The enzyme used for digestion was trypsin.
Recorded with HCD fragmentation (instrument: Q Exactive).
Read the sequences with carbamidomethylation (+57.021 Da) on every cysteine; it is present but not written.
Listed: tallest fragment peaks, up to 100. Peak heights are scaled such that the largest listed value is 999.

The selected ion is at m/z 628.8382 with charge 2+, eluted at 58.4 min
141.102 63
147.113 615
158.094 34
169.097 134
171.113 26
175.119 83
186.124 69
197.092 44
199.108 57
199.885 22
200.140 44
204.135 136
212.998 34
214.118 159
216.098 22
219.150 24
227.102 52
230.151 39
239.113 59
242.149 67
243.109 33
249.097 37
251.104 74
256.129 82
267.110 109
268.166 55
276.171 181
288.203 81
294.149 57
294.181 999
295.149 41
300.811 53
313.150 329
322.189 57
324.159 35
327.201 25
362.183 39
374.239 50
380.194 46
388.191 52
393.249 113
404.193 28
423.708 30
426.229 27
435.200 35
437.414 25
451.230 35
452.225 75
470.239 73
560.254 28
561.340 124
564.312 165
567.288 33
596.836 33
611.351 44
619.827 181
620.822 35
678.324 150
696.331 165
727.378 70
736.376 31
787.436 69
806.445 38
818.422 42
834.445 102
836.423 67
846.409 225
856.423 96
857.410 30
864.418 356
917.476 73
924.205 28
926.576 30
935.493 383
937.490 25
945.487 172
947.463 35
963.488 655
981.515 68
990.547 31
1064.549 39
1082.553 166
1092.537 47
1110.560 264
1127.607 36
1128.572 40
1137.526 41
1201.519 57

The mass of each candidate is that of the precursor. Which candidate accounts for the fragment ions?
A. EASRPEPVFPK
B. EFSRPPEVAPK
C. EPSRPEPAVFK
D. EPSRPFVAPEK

C - EPSRPEPAVFK. Counting the matched b and y ions gives 5 for A, 4 for B, 13 for C and 9 for D.

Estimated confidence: 99%
Fragment annotation: 141.10 = PA-CO internal, 147.11 = y1, 169.10 = PA internal, 171.11 = AV internal, 199.11 = a2, 227.10 = b2, 268.17 = PAV internal, 276.17 = y2-H2O, 294.18 = y2, 388.19 = b7-H2O++, 393.25 = y3, 423.71 = b8-H2O++, 452.23 = b4-H2O, 470.24 = b4, 561.34 = y5, 564.31 = y10++, 567.29 = b5, 619.83 = parent-H2O++, 678.32 = b6-H2O, 696.33 = b6, 787.44 = y7, 836.42 = a8, 846.41 = b8-H2O, 864.42 = b8, 935.49 = a9, 945.49 = b9-H2O, 963.49 = b9, 1092.54 = b10-H2O, 1110.56 = b10